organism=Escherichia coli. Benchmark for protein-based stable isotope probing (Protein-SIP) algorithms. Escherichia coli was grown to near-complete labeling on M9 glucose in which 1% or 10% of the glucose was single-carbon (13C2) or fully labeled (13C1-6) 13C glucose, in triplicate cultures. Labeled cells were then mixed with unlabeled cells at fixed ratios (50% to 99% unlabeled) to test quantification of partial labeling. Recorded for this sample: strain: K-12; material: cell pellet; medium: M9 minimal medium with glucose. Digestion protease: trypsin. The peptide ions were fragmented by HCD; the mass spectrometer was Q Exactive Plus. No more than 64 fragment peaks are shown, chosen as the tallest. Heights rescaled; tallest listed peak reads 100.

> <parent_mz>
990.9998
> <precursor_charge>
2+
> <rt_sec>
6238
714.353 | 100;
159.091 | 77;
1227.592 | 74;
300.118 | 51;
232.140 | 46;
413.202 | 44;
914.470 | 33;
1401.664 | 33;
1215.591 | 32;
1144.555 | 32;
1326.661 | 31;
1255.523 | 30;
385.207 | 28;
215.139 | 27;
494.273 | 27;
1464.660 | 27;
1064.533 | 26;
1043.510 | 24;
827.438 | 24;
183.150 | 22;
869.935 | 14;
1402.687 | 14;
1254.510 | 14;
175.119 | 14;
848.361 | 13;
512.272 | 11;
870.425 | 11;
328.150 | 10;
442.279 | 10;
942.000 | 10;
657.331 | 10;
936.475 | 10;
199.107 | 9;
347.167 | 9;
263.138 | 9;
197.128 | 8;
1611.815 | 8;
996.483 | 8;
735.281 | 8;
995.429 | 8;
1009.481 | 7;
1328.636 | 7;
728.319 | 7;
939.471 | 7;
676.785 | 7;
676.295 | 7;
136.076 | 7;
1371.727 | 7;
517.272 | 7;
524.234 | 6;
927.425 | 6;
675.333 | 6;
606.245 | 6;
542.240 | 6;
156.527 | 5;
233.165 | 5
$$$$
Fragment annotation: 175.12 y(1) +R | 494.27 y(4) +TAF | 936.48 y(8) | 1064.53 y(9) +Q | 1227.59 y(10) +Y | 1326.66 y(11) +V | 869.94 y(15) 2+ | 542.24 b(5) | 524.23 b(5)-H2O | 215.14 a(2) | 300.12 PSD internal | 413.20 IPSD internal | 512.27 PSDIV internal | 675.33 PSDIVY internal | 136.08 Imm-Y
Likeliest peptide: EIPSDIVYQDDLVTAFR
Est. probability: 99%
PTMs: none
Chemical formula: C89H137N21O30
Theoretical neutral mass: 1979.9840 Da
Precursor mass error: +0.5 ppm
Backbone bonds with an ion: 8 of 16
Species: Escherichia coli
Precursor neutral mass: 1979.985 Da